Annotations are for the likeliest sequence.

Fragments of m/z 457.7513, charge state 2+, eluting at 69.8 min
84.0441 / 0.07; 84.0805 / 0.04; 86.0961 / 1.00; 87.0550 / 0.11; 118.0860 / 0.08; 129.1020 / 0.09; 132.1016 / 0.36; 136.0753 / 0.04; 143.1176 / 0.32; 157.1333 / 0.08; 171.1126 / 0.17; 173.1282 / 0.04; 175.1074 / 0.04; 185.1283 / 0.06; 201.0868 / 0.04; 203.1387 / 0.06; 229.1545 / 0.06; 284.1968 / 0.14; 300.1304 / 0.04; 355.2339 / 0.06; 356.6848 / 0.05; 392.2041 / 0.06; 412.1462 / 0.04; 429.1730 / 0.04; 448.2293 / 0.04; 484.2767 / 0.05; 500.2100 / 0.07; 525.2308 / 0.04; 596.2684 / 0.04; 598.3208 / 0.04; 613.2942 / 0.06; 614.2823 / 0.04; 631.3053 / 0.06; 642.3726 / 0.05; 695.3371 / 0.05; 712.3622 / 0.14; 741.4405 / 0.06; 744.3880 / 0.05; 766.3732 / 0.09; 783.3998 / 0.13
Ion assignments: imm E-H2O at 84.0441 | imm L/I at 86.0961 | imm N at 87.0550 | y1+ at 132.1016 | a2+ at 143.1176 | b2+ at 171.1126 | y2-H2O+ at 185.1283 | internal AE at 201.0868 | y2+ at 203.1387 | b3+ at 284.1968 | internal NNA at 300.1304 | b4+ at 355.2339 | internal AENN at 429.1730 | b5+ at 484.2767 | b6+ at 598.3208 | y6-H2O+ at 613.2942 | y6-NH3+ at 614.2823 | y6+ at 631.3053 | b7-NH3+ at 695.3371 | b7+ at 712.3622 | y7+ at 744.3880 | b8-NH3+ at 766.3732 | b8+ at 783.3998
Matches:
#1 GLLAENNAL (prob. 0.99)
Formula: C39H67N11O14; Precursor error: +1.3 ppm; Backbone bonds with an ion: 7 of 8; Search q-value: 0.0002; Protein: GRIP1-associated protein 1 (GRIPAP1, Q4V328); Measured neutral mass: 913.488 Da; Residues whose order the peaks leave open: G1-L2

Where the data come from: Organism: Homo sapiens. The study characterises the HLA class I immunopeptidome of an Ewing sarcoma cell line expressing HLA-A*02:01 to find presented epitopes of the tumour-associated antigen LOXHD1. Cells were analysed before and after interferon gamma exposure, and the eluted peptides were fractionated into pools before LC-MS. No protease was used to prepare these peptides. Acquisition details: instrument Orbitrap Fusion, fragmentation HCD.